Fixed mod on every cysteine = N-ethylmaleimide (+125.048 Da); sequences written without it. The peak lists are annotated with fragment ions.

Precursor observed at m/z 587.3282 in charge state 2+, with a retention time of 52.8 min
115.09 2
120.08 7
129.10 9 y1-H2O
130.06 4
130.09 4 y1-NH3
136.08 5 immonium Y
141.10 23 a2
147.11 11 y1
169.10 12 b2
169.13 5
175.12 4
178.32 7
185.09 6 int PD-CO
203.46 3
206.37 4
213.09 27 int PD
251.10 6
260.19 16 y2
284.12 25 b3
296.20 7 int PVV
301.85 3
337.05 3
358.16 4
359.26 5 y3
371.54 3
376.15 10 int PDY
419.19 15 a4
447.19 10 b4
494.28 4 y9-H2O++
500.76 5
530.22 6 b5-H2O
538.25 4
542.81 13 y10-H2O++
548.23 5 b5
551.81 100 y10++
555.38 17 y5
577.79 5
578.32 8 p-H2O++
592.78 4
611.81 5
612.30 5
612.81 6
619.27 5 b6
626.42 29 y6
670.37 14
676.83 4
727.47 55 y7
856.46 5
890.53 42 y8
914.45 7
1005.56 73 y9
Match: APDYTAPVVLK (0.99)
Modified residues: none; Formula: C55H88N12O16; Mass error: -1.9 ppm; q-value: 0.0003

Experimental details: The study's record names Yarrowia lipolytica and Rhodotorula toruloides. Sample details: strain: IFO0880; material: cells; method: label-free data-dependent acquisition, Orbitrap Fusion Lumos. For digestion, trypsin was used. Method used for fragmentation: HCD.